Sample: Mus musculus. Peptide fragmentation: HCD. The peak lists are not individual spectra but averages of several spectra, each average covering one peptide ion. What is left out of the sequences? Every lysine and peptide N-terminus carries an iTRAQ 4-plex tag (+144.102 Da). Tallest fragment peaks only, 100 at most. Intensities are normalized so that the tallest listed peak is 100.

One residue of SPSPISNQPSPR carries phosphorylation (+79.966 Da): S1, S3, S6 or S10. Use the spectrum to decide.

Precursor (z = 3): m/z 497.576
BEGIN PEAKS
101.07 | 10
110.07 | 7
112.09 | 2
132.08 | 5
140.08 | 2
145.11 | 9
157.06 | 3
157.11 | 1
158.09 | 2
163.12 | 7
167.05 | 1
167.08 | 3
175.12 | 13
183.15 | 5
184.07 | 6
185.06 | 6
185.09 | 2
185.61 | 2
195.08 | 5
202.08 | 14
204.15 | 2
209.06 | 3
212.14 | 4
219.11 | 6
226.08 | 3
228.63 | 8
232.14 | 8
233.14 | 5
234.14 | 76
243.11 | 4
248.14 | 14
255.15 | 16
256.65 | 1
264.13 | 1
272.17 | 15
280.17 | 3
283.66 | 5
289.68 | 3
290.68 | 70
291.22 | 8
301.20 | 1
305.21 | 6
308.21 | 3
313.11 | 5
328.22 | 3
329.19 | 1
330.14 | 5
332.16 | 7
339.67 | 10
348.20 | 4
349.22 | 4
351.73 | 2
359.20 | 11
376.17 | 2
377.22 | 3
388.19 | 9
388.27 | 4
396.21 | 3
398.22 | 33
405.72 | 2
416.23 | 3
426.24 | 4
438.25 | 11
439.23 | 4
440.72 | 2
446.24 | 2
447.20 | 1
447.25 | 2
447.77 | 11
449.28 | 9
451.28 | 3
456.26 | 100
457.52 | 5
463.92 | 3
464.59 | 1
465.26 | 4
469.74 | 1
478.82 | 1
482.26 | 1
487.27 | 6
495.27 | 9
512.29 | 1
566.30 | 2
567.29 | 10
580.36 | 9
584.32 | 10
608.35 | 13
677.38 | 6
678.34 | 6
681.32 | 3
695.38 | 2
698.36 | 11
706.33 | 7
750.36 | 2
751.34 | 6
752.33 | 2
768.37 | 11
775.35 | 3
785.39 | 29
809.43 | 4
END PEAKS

Supporting ion data: b1 at 232.14 and b2 at 329.19. Fit: S3, not S1. Ion(s) b5 at 706.33 and y7 at 785.39: match for S3, no match for S6. y3 at 359.20, y4 at 456.26 and y7 at 785.39: consistent with S3, not with S10. S3 bears the modification, and the peptide is SPS[Phospho]PISNQPSPR.

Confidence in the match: 0.99
Ions assigned: 101.07 Imm-Q, 112.09 Imm-R-NH3, 145.11 tag ion, 157.11 y1-H2O, 158.09 y1-NH3, 167.08 PS-H2O internal, 175.12 y1, 184.07 SN-H2O internal, 185.09 PS internal, 202.08 SN internal, 204.15 a1, 228.63 y4 2+, 232.14 b1, 243.11 NQ internal, 255.15 y2-NH3, 272.17 y2, 283.66 y5-H2O 2+, 301.20 a2, 329.19 b2, 330.14 SNQ internal, 359.20 y3, 398.22 b3-H3PO4, 438.25 y4-H2O, 439.23 y4-NH3, 456.26 y4, 495.27 b4-H3PO4, 566.30 y5-H2O, 567.29 y5-NH3, 584.32 y5, 608.35 b5-H3PO4, 678.34 a5, 695.38 b6-H3PO4, 698.36 y6, 706.33 b5, 768.37 y7-NH3, 775.35 b6-H2O, 785.39 y7, 809.43 b7-H3PO4